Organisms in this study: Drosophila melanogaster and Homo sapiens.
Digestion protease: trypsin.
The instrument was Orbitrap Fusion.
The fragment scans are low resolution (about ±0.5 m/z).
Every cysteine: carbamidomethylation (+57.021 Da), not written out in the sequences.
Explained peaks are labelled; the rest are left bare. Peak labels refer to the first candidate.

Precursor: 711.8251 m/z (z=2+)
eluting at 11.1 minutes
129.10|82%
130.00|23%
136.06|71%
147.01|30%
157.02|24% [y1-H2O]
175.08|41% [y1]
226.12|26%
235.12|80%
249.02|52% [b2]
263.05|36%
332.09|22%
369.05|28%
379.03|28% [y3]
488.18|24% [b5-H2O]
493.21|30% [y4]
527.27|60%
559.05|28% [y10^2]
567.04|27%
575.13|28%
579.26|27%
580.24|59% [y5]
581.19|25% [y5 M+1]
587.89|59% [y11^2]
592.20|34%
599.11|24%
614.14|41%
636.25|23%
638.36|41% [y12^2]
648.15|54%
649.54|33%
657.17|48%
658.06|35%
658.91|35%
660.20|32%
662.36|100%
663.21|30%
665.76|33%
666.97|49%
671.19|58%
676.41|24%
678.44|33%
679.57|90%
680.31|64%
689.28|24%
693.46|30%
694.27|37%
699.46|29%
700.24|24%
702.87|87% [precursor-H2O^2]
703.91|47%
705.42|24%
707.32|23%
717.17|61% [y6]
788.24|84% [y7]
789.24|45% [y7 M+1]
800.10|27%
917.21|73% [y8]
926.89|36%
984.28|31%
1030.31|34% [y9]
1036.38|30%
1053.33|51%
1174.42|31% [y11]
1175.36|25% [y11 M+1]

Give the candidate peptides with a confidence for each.
#1 M(+15.99)TGSLEAHSNGFR (0.99)

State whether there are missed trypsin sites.
Missed cleavages: none.

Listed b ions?
b2.

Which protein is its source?
FACT complex subunit spt16 (dre4, Q8IRG6, Drosophila melanogaster), residues 682 to 694.

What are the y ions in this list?
y1, y3, y4, y5, y6, y7, y8, y9, y10, y11 and y12.